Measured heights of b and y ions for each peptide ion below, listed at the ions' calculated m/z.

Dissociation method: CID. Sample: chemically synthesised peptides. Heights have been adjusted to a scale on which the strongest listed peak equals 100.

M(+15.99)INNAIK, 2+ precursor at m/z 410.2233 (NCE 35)
BEGIN PEAKS
147.1128:1 <y1>
261.1267:44 <b2>
280.1635:8 <y5^2>
331.2340:1 <y3>
336.7056:1 <y6^2>
375.1697:1 <b3>
445.2769:1 <y4>
489.2126:1 <b4>
559.3198:100 <y5>
560.2497:29 <b5>
672.4039:1 <y6>
673.3338:1 <b6>
END PEAKS

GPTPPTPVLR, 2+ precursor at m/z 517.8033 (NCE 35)
BEGIN PEAKS
155.0815:1 <b2>
175.1190:1 <y1>
256.1292:5 <b3>
288.2030:1 <y2>
293.1896:1 <y5^2>
341.7159:2 <y6^2>
353.1819:1 <b4>
387.2714:1 <y3>
390.2423:100 <y7^2>
440.7662:9 <y8^2>
450.2347:1 <b5>
484.3242:3 <y4>
489.2926:2 <y9^2>
551.2824:1 <b6>
585.3719:3 <y5>
648.3351:1 <b7>
682.4246:12 <y6>
747.4036:1 <b8>
779.4774:19 <y7>
860.4876:1 <b9>
880.5251:3 <y8>
977.5778:1 <y9>
END PEAKS

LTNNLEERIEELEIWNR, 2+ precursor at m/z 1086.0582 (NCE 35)
BEGIN PEAKS
329.1819:1 <b3>
443.2249:3 <b4>
475.2412:16 <y3>
542.2933:2 <b9^2>
556.3090:4 <b5>
588.3253:83 <y4>
601.3142:1 <y9^2>
606.8146:3 <b10^2>
671.3359:8 <b11^2>
679.3647:54 <y10^2>
685.3515:4 <b6>
717.3679:18 <y5>
727.8779:4 <b12^2>
743.8860:87 <y11^2>
792.3992:5 <b13^2>
808.4073:6 <y12^2>
814.3941:7 <b7>
830.4519:88 <y6>
864.9494:9 <y13^2>
921.9709:18 <y14^2>
959.4945:74 <y7>
970.4952:43 <b8>
978.9923:19 <y15^2>
999.0024:4 <b16^2>
1029.5161:12 <y16^2>
1083.5793:1 <b9>
1088.5371:6 <y8>
1201.6212:42 <y9>
1212.6219:66 <b10>
1341.6644:84 <b11>
1357.7223:10 <y10>
1454.7485:22 <b12>
1486.7649:7 <y11>
1583.7911:100 <b13>
1615.8075:1 <y12>
1696.8752:35 <b14>
1728.8915:1 <y13>
1882.9545:11 <b15>
1996.9974:21 <b16>
END PEAKS

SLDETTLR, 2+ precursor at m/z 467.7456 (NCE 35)
BEGIN PEAKS
175.1190:2 <y1>
201.1234:23 <b2>
288.2030:2 <y2>
316.1503:8 <b3>
367.6876:2 <y6^2>
389.2507:7 <y3>
424.2296:4 <y7^2>
445.1929:9 <b4>
490.2984:13 <y4>
546.2406:4 <b5>
619.3409:12 <y5>
647.2883:1 <b6>
734.3679:100 <y6>
760.3723:1 <b7>
847.4520:1 <y7>
END PEAKS